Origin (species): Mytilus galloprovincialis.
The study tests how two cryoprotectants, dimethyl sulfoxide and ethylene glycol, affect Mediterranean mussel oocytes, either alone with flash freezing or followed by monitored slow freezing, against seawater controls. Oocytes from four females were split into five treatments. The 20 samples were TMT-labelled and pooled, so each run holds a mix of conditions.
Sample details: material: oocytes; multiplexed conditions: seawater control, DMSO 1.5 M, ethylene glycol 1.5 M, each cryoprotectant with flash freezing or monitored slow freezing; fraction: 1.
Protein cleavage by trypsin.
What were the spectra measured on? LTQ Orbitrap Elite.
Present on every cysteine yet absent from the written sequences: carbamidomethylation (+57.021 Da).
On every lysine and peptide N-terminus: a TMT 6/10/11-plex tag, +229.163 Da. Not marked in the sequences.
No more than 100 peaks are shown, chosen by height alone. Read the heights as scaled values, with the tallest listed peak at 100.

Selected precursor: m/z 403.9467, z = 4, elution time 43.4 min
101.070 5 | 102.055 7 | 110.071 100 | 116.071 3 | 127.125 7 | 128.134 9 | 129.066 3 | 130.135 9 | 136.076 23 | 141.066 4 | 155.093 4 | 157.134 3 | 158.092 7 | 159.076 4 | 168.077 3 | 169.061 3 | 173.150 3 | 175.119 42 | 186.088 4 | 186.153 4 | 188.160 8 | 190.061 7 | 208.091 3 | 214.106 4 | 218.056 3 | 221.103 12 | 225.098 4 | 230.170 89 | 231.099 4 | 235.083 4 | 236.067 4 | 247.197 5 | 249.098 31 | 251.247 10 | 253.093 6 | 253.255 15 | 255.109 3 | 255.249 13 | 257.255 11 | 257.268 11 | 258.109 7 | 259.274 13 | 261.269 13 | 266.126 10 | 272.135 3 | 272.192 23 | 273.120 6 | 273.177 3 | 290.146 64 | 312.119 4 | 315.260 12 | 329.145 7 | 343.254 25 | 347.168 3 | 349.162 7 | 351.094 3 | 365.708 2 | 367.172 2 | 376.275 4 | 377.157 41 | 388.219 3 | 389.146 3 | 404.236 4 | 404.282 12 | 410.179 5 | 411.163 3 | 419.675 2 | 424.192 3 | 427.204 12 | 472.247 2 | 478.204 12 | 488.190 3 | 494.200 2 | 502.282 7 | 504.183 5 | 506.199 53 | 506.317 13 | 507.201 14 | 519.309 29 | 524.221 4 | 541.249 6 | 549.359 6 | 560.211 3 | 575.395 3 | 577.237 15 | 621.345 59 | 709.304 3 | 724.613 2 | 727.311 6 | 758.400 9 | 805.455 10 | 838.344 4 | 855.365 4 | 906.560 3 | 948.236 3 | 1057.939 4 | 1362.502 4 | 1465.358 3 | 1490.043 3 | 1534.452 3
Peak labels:
175.119,y(1) +R
290.146,y(2) +D
427.204,y(3) +H
214.106,y(3)^2+
541.249,y(4) +N
727.311,y(6) +GE
855.365,y(7) +Q
343.254,b(1) +I
506.317,b(2) +Y
621.345,b(3) +D
758.400,b(4) +H
472.247,b(6)^2+ +QG
158.092,y(1)-NH3
272.135,y(2)-H2O
273.120,y(2)-NH3
410.179,y(3)-NH3
524.221,y(4)-NH3
709.304,y(6)-H2O
838.344,y(7)-NH3
419.675,y(7)-NH3^2+
315.260,a(1)
101.070,Q immonium
102.055,E immonium
110.071,H immonium
136.076,Y immonium
230.170,cleaved tag
127.125,reporter
128.134,reporter
130.135,reporter
Match: IYDHQGENHDR [very high]
Formula: C65[13C]4H102N21[15N]O23
Calculated mass: 1611.7593 Da
Intensity explained: 50%
Bond coverage: 10 of 10
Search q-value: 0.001
From protein: Uncharacterized protein (MGAL_10B064584, A0A8B6BEP2)
Measured neutral mass: 1611.758 Da